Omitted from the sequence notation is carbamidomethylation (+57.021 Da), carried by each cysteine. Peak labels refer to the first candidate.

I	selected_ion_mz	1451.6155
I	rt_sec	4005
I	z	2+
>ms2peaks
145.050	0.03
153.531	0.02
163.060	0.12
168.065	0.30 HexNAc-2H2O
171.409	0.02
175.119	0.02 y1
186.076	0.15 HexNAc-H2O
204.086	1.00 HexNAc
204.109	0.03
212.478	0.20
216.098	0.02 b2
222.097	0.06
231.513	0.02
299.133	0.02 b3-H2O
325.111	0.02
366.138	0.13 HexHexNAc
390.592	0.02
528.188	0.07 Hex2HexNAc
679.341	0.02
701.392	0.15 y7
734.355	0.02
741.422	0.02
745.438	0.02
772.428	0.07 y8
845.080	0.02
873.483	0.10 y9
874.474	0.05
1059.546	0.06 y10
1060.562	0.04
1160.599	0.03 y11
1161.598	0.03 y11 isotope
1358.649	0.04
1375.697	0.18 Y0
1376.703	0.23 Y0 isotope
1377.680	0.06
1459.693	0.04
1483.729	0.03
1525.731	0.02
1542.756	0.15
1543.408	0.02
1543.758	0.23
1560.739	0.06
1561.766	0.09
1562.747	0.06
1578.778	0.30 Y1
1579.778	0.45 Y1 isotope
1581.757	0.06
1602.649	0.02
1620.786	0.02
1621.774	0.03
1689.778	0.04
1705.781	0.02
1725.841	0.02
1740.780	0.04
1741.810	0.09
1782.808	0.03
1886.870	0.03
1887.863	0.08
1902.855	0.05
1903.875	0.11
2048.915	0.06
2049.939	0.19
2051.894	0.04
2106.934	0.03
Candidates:
#1 NTTWTAPAGTTVR plus an N-glycan near 1525 Da; its composition is open, taking the precursor as the M+2 isotope peak [0.90]
Precursor neutral mass: 2901.216 Da

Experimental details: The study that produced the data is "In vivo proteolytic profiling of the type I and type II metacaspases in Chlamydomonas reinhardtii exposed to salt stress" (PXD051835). The sample comes from Chlamydomonas reinhardtii. Cleaved with trypsin. The instrument was Q Exactive HF, and the fragmentation method was HCD.